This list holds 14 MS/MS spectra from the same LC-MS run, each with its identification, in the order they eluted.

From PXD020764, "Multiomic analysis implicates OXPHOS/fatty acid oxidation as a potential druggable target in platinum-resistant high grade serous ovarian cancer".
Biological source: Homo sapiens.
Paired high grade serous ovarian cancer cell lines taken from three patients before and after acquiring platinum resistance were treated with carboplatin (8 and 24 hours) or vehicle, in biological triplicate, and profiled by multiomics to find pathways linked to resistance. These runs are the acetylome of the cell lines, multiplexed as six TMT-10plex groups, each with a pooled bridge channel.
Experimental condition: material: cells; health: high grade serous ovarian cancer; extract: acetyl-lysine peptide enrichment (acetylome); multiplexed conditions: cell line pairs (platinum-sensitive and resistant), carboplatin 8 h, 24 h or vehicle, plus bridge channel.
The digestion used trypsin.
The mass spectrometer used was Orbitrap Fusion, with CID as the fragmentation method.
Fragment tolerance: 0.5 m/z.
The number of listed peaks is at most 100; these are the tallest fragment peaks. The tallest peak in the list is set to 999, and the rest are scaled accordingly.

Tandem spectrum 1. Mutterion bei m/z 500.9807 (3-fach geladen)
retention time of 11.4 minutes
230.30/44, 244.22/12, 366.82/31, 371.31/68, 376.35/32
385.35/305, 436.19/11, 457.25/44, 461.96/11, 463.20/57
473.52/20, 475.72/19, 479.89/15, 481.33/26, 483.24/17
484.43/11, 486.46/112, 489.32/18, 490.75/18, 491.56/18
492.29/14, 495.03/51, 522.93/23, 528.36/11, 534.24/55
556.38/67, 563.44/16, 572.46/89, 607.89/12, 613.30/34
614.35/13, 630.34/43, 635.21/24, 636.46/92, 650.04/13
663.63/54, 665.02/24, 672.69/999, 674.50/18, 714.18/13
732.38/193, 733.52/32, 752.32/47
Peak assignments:
463.20: y2 +SK[TMT6plex]
534.24: y3 +A
635.21: y4 +T
732.38: y5 +P
366.82: y5 2+
522.93: y8 2+ +VGR
457.25: b2 +[TMT6plex]-GK[Acetyl]
556.38: b3 +V
613.30: b4 +G
385.35: b5 2+ +R
614.35: b4 13C
733.52: y5 13C
ID: [TMT6plex]-GK[Acetyl]VGRPTASK[TMT6plex] (prob. 99%)

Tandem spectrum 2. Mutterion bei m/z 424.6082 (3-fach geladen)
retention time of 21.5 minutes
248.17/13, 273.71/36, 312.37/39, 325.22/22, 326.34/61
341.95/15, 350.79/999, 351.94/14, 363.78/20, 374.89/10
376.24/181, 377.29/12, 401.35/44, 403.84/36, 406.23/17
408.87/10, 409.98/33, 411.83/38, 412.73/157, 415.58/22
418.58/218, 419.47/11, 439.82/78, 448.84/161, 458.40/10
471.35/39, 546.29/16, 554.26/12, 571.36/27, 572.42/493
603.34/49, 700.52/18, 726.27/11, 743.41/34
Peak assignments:
376.24: y1 +K[TMT6plex]
273.71: y2 2+ +K[Acetyl]
603.34: y3 +G
350.79: y4 2+ +P
401.35: y5 2+ +T
471.35: b3 +[TMT6plex]-AAV
572.42: b4 +T
363.78: b6 2+ +PG
448.84: b7 2+ +K[Acetyl]
326.34: b5-H2O 2+
439.82: b7-H2O 2+
418.58: parent-H2O 3+
377.29: y1 13C
ID: [TMT6plex]-AAVTPGK[Acetyl]K[TMT6plex] (prob. 99%)

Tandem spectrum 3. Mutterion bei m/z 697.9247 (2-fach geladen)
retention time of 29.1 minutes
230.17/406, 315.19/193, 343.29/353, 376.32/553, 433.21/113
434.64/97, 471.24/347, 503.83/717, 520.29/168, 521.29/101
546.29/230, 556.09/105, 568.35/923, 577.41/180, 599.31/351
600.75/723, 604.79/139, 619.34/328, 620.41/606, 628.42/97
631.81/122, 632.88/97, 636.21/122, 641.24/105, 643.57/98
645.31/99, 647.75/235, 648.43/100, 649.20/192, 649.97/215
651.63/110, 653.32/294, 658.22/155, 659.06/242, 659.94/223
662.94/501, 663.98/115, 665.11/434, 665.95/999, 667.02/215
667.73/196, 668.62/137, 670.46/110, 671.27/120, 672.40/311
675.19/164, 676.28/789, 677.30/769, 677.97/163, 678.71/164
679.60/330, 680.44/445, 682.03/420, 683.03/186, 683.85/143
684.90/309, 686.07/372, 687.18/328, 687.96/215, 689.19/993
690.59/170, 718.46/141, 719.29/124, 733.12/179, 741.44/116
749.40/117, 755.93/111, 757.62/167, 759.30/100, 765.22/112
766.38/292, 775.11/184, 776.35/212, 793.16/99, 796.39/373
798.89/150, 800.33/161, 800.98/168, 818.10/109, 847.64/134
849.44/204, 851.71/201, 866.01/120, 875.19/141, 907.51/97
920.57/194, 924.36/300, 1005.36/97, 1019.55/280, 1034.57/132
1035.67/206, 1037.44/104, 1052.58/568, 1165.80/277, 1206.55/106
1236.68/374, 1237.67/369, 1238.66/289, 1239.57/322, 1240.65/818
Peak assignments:
376.32: y1 +K[TMT6plex]
546.29: y2 +K[Acetyl]
796.39: y4 +SY
924.36: y5 +Q
1052.58: y6 +Q
343.29: b1 +[TMT6plex]-I
471.24: b2 +Q
599.31: b3 +Q
849.44: b5 +SY
1019.55: b6 +K[Acetyl]
1034.57: y6-H2O
315.19: a1
689.19: parent-H2O 2+
ID: [TMT6plex]-IQQSYK[Acetyl]K[TMT6plex] (prob. 98%)

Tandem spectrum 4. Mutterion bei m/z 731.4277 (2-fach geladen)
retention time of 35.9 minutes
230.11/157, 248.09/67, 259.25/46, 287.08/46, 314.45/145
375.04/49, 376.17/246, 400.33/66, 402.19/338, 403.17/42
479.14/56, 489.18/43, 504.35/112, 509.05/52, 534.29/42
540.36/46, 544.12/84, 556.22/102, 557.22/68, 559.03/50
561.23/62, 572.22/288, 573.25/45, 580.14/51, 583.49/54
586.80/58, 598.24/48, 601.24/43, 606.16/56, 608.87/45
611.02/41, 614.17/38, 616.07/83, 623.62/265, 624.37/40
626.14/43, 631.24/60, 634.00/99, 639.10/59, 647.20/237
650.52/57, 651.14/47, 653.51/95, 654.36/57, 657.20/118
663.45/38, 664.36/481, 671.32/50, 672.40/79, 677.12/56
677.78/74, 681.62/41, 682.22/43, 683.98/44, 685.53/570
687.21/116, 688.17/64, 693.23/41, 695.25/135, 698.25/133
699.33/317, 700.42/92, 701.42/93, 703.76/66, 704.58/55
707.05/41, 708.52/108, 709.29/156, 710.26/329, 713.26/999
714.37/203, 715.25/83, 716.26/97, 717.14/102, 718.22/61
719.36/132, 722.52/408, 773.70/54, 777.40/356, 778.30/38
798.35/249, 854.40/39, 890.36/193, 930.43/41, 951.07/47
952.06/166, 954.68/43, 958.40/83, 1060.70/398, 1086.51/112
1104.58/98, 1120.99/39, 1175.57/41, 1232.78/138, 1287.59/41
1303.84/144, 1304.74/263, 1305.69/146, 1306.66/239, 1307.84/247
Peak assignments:
376.17: y1 +K[TMT6plex]
504.35: y2 +Q
664.36: y3 +C[Carbamidomethyl]
777.40: y4 +I
890.36: y5 +I
1060.70: y6 +K[Acetyl]
1175.57: y7 +D
287.08: b1 +[TMT6plex]-G
402.19: b2 +D
572.22: b3 +K[Acetyl]
685.53: b4 +I
798.35: b5 +I
958.40: b6 +C[Carbamidomethyl]
1086.51: b7 +Q
647.20: y3-NH3
259.25: a1
544.12: a3 or b7 2+
722.52: parent-H2O 2+
403.17: b2 13C
573.25: b3 13C
778.30: y4 13C
ID: [TMT6plex]-GDK[Acetyl]IIC[Carbamidomethyl]QK[TMT6plex] (prob. 99%)

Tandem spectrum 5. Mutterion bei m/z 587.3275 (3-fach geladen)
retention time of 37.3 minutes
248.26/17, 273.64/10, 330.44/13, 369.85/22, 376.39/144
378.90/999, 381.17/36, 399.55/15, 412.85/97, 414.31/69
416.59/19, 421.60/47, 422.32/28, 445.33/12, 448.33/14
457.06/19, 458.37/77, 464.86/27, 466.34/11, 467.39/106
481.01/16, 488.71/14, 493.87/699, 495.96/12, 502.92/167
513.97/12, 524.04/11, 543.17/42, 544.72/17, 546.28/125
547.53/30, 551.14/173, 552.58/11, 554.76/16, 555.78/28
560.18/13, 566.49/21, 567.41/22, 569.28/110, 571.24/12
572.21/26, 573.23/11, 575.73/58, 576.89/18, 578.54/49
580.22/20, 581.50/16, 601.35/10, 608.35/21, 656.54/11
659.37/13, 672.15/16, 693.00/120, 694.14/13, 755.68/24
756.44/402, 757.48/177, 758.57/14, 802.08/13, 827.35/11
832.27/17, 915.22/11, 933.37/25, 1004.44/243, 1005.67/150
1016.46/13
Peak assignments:
376.39: y1 +K[TMT6plex]
546.28: y2 +K[Acetyl]
756.44: y4 +PI
378.90: y4 2+
414.31: y5 2+ +A
464.86: y6 2+ +T
543.17: b3 +[TMT6plex]-TDP
933.37: b6 +EC[Carbamidomethyl]T
467.39: b6 2+
1004.44: b7 +A
502.92: b7 2+
551.14: b8 2+ +P
693.00: b10 2+ +IK[Acetyl]
458.37: b6-H2O 2+
493.87: b7-H2O 2+
757.48: y4 13C
ID: [TMT6plex]-TDPEC[Carbamidomethyl]TAPIK[Acetyl]K[TMT6plex] (prob. 99%)

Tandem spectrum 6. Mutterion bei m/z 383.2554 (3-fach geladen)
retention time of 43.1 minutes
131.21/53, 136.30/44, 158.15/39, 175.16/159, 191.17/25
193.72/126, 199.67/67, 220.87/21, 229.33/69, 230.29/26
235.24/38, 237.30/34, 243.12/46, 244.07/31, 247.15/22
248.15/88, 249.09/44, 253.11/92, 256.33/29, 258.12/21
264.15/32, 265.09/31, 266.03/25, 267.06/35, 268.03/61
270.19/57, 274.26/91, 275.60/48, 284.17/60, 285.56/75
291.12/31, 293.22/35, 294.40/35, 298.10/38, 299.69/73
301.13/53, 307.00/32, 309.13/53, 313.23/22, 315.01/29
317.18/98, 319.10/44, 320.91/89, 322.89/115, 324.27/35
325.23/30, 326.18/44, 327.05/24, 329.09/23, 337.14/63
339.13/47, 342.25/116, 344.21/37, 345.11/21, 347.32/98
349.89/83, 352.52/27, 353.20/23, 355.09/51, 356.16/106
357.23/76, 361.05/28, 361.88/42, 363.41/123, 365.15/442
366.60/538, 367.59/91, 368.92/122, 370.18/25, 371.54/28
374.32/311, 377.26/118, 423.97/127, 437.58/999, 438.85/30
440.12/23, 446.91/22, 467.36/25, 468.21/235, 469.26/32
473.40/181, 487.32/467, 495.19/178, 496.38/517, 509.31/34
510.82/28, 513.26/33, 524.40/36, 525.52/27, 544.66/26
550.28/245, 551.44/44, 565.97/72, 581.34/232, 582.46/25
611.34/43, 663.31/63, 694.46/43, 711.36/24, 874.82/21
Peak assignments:
175.16: y1 +R
274.26: y2 +V
550.28: y4 +LY
193.72: b1 2+ +[TMT6plex]-R
356.16: b4 2+ +VLL
487.32: b6 2+ +YV
468.21: b2-NH3
581.34: b3-NH3
347.32: b4-H2O 2+
437.58: y3 or b5 2+
377.26: parent-H2O 3+
469.26: b2-NH3 13C
551.44: y4 13C
582.46: b3-NH3 13C
ID: [TMT6plex]-RVLLYVR (prob. 99%)

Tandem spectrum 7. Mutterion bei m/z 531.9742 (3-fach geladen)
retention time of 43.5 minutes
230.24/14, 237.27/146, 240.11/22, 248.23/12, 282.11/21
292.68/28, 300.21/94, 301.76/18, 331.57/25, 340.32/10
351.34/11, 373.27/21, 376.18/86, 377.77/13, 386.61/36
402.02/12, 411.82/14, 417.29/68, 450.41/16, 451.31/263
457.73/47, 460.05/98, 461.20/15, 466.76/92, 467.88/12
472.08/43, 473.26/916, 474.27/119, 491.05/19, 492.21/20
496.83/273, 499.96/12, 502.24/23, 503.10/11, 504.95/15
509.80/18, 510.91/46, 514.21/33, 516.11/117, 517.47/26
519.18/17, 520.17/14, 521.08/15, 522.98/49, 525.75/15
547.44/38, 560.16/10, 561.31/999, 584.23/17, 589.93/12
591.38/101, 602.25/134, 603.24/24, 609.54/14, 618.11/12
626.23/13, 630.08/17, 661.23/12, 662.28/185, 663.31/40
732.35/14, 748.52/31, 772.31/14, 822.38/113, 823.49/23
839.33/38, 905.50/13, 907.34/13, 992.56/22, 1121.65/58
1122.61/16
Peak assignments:
376.18: y1 +K[TMT6plex]
473.26: y2 +P
237.27: y2 2+
602.25: y3 +E
386.61: y4 2+ +K[Acetyl]
466.76: y5 2+ +C[Carbamidomethyl]
502.24: y6 2+ +A
591.38: b3 +[TMT6plex]-YVV
662.28: b4 +A
331.57: b4 2+
822.38: b5 +C[Carbamidomethyl]
992.56: b6 +K[Acetyl]
496.83: b6 2+
1121.65: b7 +E
561.31: b7 2+
457.73: y5-H2O 2+
603.24: y3 13C
663.31: b4 13C
823.49: b5 13C
1122.61: b7 13C
ID: [TMT6plex]-YVVAC[Carbamidomethyl]K[Acetyl]EPK[TMT6plex] (prob. 99%)

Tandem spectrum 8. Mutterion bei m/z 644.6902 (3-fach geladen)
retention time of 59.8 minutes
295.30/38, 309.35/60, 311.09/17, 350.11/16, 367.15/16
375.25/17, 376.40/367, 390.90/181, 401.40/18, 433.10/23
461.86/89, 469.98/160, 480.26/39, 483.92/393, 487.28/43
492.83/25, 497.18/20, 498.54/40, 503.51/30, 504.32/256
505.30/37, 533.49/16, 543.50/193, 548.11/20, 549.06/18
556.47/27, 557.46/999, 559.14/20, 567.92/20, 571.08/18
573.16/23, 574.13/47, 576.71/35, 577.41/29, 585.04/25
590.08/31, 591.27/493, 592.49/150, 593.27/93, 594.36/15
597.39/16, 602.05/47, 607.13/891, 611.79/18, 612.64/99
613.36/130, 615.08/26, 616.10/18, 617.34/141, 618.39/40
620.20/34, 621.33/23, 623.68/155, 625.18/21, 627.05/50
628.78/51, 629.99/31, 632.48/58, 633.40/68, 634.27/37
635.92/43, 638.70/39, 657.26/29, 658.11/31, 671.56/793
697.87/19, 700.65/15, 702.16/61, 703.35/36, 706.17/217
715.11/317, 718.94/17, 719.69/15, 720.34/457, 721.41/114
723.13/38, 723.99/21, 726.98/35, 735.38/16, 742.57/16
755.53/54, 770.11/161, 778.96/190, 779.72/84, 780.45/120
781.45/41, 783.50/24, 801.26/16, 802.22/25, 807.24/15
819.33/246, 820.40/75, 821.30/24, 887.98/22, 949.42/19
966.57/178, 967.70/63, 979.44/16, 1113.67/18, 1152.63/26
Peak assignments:
376.40: y1 +K[TMT6plex]
504.32: y2 +Q
591.27: y3 +S
720.34: y4 +E
819.33: y5 +V
1152.63: y7 +WF
726.98: y9 2+ +HY
783.50: y10 2+ +L
480.26: b2 +[TMT6plex]-HL
617.34: b3 +H
780.45: b4 +Y
390.90: b4 2+
557.46: b6 2+ +WF
607.13: b7 2+ +V
671.56: b8 2+ +E
715.11: b9 2+ +S
778.96: b10 2+ +Q
706.17: b9-H2O 2+
770.11: b10-H2O 2+
483.92: y6 2+ or b5 2+
966.57: y6 or b5
505.30: y2 13C
618.39: b3 13C
721.41: y4 13C
781.45: b4 13C
820.40: y5 13C
ID: [TMT6plex]-HLHYWFVESQK[TMT6plex] (prob. 99%)

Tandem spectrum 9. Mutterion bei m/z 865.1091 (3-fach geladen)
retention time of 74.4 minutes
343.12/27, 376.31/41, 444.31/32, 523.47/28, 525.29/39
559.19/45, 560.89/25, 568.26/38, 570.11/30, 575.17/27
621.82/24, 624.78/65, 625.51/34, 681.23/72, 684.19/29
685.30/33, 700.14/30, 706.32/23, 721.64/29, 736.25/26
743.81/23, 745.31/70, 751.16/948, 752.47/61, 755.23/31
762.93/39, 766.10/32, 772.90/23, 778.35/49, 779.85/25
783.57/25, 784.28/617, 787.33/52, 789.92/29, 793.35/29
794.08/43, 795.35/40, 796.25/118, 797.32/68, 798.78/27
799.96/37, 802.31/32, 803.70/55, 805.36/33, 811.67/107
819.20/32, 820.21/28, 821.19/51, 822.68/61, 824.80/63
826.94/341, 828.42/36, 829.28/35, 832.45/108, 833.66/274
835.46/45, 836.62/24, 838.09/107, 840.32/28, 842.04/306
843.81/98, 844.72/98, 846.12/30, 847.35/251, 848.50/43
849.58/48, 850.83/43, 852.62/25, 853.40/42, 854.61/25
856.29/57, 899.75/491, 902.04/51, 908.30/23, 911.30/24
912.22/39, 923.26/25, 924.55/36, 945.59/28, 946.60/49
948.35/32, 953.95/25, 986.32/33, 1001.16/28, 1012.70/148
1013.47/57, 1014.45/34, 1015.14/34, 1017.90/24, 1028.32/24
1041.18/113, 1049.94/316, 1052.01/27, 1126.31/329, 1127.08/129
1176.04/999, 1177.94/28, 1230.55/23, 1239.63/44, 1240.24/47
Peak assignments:
343.12: y3 +VQP
796.25: y7
811.67: y13 2+
828.42: b7
842.04: b14 2+
899.75: b15 2+ +D
1012.70: b17 2+ +PE
1041.18: b18 2+ +G
1126.31: b19 2+ +K[Acetyl]
751.16: b19 3+
1176.04: b20 2+ +V
784.28: b20 3+
826.94: b21 3+ +Q
797.32: y7 13C
ID: [TMT6plex]-GVNTGAVGSYIYDRDPEGK[Acetyl]VQP (prob. 99%)

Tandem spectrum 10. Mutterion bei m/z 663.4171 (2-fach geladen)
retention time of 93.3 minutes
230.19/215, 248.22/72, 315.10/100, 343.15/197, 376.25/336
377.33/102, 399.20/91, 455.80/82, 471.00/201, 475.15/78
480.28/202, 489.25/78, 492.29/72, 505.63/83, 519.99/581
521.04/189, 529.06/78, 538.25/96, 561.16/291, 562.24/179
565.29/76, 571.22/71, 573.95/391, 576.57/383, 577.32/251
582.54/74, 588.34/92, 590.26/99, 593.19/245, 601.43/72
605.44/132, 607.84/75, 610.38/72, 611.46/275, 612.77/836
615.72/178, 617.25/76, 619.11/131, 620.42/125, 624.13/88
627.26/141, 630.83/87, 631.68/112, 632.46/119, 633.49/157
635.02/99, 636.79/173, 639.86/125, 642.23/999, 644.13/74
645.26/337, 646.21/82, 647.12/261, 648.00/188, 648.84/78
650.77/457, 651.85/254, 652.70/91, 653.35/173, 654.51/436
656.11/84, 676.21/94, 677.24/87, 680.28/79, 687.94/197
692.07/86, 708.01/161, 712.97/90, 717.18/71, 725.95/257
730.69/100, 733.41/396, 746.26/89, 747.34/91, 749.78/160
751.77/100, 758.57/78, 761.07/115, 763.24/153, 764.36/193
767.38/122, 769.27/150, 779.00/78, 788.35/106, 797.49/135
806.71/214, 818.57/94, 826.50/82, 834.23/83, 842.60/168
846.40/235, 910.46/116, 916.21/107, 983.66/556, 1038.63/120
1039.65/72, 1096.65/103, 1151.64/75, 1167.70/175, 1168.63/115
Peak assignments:
676.21: y5
733.41: y6 +G
846.40: y7 +L
983.66: y8 +H
492.29: y8 2+
343.15: b1 +[TMT6plex]-L
480.28: b2 +H
593.19: b3 +L
797.49: b5 +GF
910.46: b6 +I
1038.63: b7 +Q
519.99: b7 2+
1151.64: b8 +I
576.57: b8 2+
632.46: b4-H2O
315.10: a1
565.29: a3
399.20: y3-NH3 or b5 2+
654.51: parent-H2O 2+
1039.65: b7 13C
ID: [TMT6plex]-LHLGFIQIR (prob. 99%)

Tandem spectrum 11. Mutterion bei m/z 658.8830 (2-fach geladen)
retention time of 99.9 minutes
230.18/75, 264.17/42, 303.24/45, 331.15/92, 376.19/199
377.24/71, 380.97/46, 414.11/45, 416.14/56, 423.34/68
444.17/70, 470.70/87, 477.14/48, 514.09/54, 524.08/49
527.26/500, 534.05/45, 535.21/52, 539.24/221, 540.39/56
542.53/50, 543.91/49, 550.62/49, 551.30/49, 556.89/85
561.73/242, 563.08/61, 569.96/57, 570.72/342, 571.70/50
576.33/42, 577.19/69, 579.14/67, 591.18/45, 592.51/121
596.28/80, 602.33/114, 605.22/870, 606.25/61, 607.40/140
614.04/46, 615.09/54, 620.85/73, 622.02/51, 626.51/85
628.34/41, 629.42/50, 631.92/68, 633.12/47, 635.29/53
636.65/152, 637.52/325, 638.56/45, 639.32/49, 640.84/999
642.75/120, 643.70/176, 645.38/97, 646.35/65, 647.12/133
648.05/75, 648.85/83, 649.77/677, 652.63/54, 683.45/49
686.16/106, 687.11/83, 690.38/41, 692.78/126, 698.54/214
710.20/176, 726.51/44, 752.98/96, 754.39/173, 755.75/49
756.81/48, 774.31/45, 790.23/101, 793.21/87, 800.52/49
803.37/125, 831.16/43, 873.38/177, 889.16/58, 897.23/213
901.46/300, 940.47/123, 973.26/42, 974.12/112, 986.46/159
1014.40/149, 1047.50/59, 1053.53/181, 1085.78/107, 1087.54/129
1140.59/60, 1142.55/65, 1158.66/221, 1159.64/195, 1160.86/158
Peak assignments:
710.20: y6
873.38: y7 +Y
986.46: y8 +L
331.15: b1 +[TMT6plex]-T
444.17: b2 +L
607.40: b3 +Y
754.39: b4 +F
901.46: b5 +F
1014.40: b6 +I
1142.55: b8 +AG
649.77: parent-H2O 2+
ID: [TMT6plex]-TLYFFIAGR (prob. 99%)

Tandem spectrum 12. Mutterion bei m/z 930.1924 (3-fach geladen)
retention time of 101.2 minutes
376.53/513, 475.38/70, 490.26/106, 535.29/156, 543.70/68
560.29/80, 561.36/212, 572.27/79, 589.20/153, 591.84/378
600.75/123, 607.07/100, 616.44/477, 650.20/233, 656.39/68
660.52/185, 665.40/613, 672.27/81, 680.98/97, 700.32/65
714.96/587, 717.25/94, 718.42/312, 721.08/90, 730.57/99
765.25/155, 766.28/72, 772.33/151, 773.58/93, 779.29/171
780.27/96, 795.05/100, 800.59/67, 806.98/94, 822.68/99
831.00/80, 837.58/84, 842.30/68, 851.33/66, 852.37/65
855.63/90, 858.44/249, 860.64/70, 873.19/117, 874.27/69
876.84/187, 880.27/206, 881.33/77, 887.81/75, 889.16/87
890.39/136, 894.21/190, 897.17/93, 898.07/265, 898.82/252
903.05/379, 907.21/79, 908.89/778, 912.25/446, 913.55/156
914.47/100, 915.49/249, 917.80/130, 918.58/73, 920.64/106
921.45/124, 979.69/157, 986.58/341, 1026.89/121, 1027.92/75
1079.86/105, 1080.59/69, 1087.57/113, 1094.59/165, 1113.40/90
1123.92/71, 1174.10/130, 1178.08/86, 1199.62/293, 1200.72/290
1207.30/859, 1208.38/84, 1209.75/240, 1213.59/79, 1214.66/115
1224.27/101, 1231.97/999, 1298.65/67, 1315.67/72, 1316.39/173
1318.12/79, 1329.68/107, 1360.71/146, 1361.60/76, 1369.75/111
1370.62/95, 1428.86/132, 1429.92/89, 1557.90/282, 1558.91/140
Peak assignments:
475.38: y2 +VK[TMT6plex]
718.42: y4 +EN
616.44: y9 2+
1360.71: y10 +E
680.98: y10 2+
730.57: y11 2+ +V
795.05: y12 2+ +E
851.33: y13 2+ +L
1094.59: y17 2+
986.58: b7
1087.57: b8 +T
665.40: b10 2+ +LE
1428.86: b11 +V
714.96: b11 2+
1557.90: b12 +E
979.69: b16 2+
1207.30: b20 2+
572.27: y3-NH3
700.32: y4-H2O
915.49: y6-NH3
1213.59: y9-H2O
1214.66: y9-NH3
656.39: b10-H2O 2+
1361.60: y10 13C
1429.92: b11 13C
1558.91: b12 13C
ID: [TMT6plex]-TLTGK[Acetyl]TITLEVEPSDTIENVK[TMT6plex] (prob. 99%)

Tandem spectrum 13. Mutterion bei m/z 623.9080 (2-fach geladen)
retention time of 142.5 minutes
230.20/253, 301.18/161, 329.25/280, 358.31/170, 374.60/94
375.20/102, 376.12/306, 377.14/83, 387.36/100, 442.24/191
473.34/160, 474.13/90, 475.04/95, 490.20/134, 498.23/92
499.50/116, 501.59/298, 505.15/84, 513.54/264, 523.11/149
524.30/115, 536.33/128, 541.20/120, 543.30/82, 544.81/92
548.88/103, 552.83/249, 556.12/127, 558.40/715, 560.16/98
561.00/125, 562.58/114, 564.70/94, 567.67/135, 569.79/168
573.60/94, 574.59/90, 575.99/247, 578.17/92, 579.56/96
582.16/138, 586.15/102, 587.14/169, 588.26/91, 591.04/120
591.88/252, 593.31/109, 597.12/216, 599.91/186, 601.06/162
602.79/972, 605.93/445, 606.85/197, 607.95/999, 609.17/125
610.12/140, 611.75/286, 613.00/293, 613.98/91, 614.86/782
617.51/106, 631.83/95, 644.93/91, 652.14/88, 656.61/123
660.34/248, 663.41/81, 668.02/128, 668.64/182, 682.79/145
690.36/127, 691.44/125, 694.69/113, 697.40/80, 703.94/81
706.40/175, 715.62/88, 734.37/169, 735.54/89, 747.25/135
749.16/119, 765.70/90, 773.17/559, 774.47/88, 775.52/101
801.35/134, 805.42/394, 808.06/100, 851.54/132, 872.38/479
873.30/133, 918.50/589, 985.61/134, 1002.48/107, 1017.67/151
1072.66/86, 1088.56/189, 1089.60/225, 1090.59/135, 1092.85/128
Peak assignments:
375.20: y3 +LSR
734.37: y6 +FLV
805.42: y7 +A
918.50: y8 +L
329.25: b1 +[TMT6plex]-V
442.24: b2 +L
660.34: b4 +AF
872.38: b6 +LV
985.61: b7 +L
1072.66: b8 +S
301.18: a1
614.86: parent-H2O 2+
735.54: y6 13C
873.30: b6 13C
ID: [TMT6plex]-VLAFLVLSR (prob. 99%)

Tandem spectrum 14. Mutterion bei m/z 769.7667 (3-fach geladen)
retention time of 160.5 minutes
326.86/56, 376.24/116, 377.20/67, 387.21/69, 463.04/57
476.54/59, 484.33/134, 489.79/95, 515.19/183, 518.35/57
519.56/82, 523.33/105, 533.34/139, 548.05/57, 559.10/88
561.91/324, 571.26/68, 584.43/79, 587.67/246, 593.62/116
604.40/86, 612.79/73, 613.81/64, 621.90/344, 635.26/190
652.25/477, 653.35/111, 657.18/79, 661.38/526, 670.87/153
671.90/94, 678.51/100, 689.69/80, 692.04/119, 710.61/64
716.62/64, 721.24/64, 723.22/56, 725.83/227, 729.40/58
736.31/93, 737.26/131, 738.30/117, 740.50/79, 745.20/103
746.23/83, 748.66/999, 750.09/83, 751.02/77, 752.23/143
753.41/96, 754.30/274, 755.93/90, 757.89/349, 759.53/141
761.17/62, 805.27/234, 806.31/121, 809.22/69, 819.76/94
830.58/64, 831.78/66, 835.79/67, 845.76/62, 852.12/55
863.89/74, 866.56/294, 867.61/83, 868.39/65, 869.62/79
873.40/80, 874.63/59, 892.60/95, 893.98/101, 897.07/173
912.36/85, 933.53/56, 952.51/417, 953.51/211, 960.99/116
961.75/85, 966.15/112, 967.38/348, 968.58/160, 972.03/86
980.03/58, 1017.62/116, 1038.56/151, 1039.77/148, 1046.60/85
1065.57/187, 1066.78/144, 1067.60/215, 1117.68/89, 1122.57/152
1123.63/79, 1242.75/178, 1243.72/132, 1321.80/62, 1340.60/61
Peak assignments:
387.21: y3 +IVR
515.19: y4 +Q
652.25: y5 +H
326.86: y5 2+
866.56: y7 +TI
967.38: y8 +T
484.33: y8 2+
1038.56: y9 +A
593.62: y10 2+ +F
1242.75: y11 +G
621.90: y11 2+
678.51: y12 2+ +I
752.23: y13 2+ +F
809.22: y15 2+ +GG
966.15: y18 2+ +LNS
604.40: b3 +[TMT6plex]-FLN
748.66: b5 +SG
805.27: b6 +G
952.51: b7 +F
1065.57: b8 +I
1122.57: b9 +G
561.91: b9 2+
1340.60: b11 +FA
670.87: b11 2+
897.07: b15 2+
960.99: b16 2+ +Q
1017.62: b17 2+ +I
635.26: b10 2+ or y5-NH3
653.35: y5 13C
806.31: b6 13C
867.61: y7 13C
953.51: b7 13C
1123.63: b9 13C
1243.72: y11 13C
ID: [TMT6plex]-FLNSGGFIGFATTIHQIVR (prob. 99%)